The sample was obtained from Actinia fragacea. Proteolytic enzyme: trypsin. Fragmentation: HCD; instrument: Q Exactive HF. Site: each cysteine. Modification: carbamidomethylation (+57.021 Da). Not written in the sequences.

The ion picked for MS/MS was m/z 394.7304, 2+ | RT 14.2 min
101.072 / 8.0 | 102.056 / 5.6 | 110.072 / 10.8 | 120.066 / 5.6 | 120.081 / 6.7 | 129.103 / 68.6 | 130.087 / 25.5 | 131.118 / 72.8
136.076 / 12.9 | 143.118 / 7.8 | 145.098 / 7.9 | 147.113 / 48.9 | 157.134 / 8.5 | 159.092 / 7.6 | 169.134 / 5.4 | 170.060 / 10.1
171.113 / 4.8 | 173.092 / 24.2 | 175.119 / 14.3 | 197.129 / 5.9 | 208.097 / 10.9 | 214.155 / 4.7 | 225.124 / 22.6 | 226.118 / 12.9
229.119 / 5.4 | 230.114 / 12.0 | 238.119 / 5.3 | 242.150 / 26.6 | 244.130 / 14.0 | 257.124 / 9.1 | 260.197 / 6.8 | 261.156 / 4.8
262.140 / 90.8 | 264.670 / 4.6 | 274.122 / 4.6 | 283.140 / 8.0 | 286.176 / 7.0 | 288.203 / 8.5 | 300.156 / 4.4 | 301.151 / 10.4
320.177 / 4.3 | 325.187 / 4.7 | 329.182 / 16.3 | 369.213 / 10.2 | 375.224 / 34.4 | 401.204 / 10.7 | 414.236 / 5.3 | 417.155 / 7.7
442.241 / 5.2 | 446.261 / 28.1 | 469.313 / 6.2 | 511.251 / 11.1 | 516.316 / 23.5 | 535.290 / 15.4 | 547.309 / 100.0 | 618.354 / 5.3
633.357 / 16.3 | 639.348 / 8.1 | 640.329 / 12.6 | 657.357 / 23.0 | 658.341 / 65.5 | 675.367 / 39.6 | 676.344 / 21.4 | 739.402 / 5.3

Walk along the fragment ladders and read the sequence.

The precursor has m/z 394.7304 and charge 2+, which gives a neutral mass of 787.446 Da.

Stepping through the y ions from the C-terminus, beginning from water plus a proton (19.018):
y1 147.113: +128.095 = K
y2 262.140: +115.027 = D
y3 375.224: +113.084 = L/I
y4 446.261: +71.037 = A
y5 547.309: +101.048 = T
y6 675.367: +128.058 = Q
Gap from the last y ion to MH+: 113.09 = L/I

b ladder (N-terminus first), start = proton (1.007):
b2 242.150: +241.143 = possibly L/I + Q (order not shown)
b4 414.236: +172.086 = possibly A + T (order not shown)
Between the last b ion and the whole peptide (MH+ - H2O): 356.21 = a gap of unknown composition

The match is the peptide IQTAIDK. Its calculated mass is 787.444 Da. The ladders do not distinguish L from I.

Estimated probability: 99%
Fragment matches: {"immonium Q": 101.072, "y1-H2O": 129.103, "y1-NH3": 130.087, "TA-CO internal": 145.098, "y1": 147.113, "TA internal": 173.092, "a2": 214.155, "b2-NH3": 225.124, "ID internal": 229.119, "QT internal": 230.114, "b2": 242.150, "y2-H2O": 244.130, "y2": 262.140, "QTA-H2O internal": 283.140, "TAI internal": 286.176, "AID internal": 300.156, "QTA internal": 301.151, "b3-H2O": 325.187, "y6-H2O++": 329.182, "y3": 375.224, "TAID internal": 401.204, "b4": 414.236, "y4": 446.261, "y5": 547.309, "y6-H2O": 657.357, "y6-NH3": 658.341, "y6": 675.367}